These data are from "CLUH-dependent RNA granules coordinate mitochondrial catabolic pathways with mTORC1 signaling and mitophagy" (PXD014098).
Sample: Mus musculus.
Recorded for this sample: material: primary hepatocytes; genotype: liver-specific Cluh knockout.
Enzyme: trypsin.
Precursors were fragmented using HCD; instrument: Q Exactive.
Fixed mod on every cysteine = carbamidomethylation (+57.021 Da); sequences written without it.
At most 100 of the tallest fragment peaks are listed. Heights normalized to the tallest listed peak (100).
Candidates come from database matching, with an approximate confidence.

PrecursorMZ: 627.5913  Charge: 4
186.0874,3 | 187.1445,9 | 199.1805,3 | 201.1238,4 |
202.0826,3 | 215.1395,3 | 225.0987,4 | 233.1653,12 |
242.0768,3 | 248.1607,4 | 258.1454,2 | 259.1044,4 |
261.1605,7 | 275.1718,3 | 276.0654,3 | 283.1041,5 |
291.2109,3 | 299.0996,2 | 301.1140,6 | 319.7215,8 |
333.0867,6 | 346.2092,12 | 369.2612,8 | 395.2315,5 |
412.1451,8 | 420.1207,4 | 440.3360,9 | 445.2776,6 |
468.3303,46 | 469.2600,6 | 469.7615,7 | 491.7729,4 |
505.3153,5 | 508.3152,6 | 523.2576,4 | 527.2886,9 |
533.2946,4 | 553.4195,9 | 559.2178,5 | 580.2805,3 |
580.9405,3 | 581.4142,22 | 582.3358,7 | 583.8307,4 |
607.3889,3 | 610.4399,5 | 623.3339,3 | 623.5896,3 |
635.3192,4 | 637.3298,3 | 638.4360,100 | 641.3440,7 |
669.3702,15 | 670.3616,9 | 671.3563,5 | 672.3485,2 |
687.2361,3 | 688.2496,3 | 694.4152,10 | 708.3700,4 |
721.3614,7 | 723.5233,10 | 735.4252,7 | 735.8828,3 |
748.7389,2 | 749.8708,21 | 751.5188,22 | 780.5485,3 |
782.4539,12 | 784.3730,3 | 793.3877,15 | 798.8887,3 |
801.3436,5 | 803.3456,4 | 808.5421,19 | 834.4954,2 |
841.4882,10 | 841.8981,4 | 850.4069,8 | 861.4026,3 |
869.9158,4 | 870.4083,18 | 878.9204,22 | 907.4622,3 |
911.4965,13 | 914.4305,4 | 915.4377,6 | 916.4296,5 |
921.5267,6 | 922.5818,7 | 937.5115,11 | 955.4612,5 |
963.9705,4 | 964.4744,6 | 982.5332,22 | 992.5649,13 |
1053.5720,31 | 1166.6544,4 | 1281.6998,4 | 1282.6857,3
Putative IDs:
#1 RVLVIGLGNSGCDIAAELSHVAQK (0.99)
Modified residues: only the fixed ones | Theoretical neutral mass: 2506.3326 Da | Precursor mass error: +1.4 ppm | Intensity explained: 70% | Bonds covered: 20 of 23 | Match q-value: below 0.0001 | Source protein: Flavin-containing monooxygenase 3 (Fmo3, P97501) | Residues: 186-209 | Stretches of unproven order: R1-L3, Q23-K24
Matched peaks:
m/z 201.1238: int. LS
m/z 202.0826: int. NS
m/z 225.0987: int. SH
m/z 258.1454: y2-NH3
m/z 259.1044: int. GNS
m/z 275.1718: y2
m/z 276.0654: int. CD
m/z 291.2109: b5^2
m/z 319.7215: b6^2
m/z 333.0867: int. GCD
m/z 346.2092: y3
m/z 369.2612: b3
m/z 420.1207: int. SGCD
m/z 440.3360: a4
m/z 445.2776: y4
m/z 468.3303: b4
m/z 491.7729: y9^2
m/z 505.3153: b10^2
m/z 527.2886: y10^2
m/z 553.4195: a5
m/z 581.4142: b5
m/z 582.3358: y5
m/z 583.8307: y11^2
m/z 610.4399: a6
m/z 623.3339: parent-NH3^4
m/z 623.5896: parent-NH3^4 13C
m/z 638.4360: b6
m/z 641.3440: y12^2
m/z 669.3702: y6
m/z 671.3563: b13^2
m/z 721.3614: y13^2
m/z 723.5233: a7
m/z 749.8708: y14^2
m/z 751.5188: b7
m/z 780.5485: a8
m/z 782.4539: y7
m/z 793.3877: y15^2
m/z 808.5421: b8
m/z 841.8981: y16-NH3^2
m/z 850.4069: y16^2
m/z 869.9158: y17-H2O^2
m/z 870.4083: y17-NH3^2
m/z 878.9204: y17^2
m/z 911.4965: y8
m/z 922.5818: b9
m/z 955.4612: y19-NH3^2
m/z 963.9705: y19^2
m/z 964.4744: y19^2 13C
m/z 982.5332: y9
m/z 1053.5720: y10
m/z 1166.6544: y11